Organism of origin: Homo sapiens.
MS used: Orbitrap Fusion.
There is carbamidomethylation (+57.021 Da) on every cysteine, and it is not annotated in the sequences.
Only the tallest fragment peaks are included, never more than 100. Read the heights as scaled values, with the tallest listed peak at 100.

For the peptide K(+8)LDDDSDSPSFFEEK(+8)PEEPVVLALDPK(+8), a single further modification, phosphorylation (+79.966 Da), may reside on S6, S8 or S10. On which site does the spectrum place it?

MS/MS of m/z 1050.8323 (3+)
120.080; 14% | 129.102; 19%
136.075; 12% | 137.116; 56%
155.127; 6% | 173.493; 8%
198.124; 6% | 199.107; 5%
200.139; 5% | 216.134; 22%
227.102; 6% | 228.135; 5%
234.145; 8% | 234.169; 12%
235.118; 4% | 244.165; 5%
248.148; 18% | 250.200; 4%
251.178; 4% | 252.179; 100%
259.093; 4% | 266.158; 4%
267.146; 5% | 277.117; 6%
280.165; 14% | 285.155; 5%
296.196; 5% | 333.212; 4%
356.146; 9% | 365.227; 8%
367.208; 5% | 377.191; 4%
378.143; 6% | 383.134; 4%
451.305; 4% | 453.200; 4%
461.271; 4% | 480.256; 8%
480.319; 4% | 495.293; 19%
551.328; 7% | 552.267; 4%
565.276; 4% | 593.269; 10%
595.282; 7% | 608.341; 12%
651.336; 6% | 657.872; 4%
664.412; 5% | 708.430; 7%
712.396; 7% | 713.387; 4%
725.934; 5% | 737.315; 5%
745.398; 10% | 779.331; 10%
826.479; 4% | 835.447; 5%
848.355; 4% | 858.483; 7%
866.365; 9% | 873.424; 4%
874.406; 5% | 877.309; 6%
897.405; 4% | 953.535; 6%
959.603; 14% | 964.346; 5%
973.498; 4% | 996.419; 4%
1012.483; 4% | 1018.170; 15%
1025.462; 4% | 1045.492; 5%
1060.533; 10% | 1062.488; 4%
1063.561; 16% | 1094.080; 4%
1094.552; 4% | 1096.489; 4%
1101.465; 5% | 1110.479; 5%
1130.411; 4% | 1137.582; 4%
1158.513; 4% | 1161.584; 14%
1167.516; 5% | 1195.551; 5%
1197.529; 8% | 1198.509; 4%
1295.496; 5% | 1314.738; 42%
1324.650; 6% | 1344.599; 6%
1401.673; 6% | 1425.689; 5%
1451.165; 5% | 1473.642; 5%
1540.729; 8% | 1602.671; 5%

Checked against b7 at 877.309 and y20^2 at 1137.582: S6 fits, no fit for S8. S6 fits b7 at 877.309, b8 at 964.346 and y19^2 at 1094.080; the alternative, S10, fails to. Site = S6; peptide = K(+8)LDDDS(ph)DSPSFFEEK(+8)PEEPVVLALDPK(+8).

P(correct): 0.90
Could also be: K(+8)LDDDSDS(ph)PSFFEEK(+8)PEEPVVLALDPK(+8) (prob. 0.10)
Fragment annotation, taking the likeliest candidate:
| m/z | ion |
|---|---|
| 155.127 | y1 |
| 252.179 | y2 |
| 367.208 | y3 |
| 551.328 | y5 |
| 664.412 | y6 |
| 959.603 | y9 |
| 1314.738 | y12 |
| 657.872 | y12^2 |
| 725.934 | y13^2 |
| 1094.080 | y19^2 |
| 1137.582 | y20^2 |
| 1451.165 | y25^2 |
| 250.200 | b2 |
| 365.227 | b3 |
| 480.256 | b4 |
| 595.282 | b5 |
| 877.309 | b7 |
| 964.346 | b8 |
| 1295.496 | b11 |
| 137.116 | y1-H2O |
| 234.169 | y2-H2O |
| 779.331 | b7-H3PO4 |
| 866.365 | b8-H3PO4 |
| 1130.411 | b10-H2O |
| 1197.529 | b11-H3PO4 |
| 1344.599 | b12-H3PO4 |
| 1473.642 | b13-H3PO4 |
| 737.315 | b13-H3PO4^2 |
| 1602.671 | b14-H3PO4 |
| 1018.170 | parent-H3PO4^3 |
| 296.196 | PVV internal |
| 356.146 | PEE internal |
| 453.200 | PEEP internal |
| 480.319 | PVVLA internal |
| 552.267 | PEEPV internal |
| 651.336 | PEEPVV internal |
| 120.080 | imm F |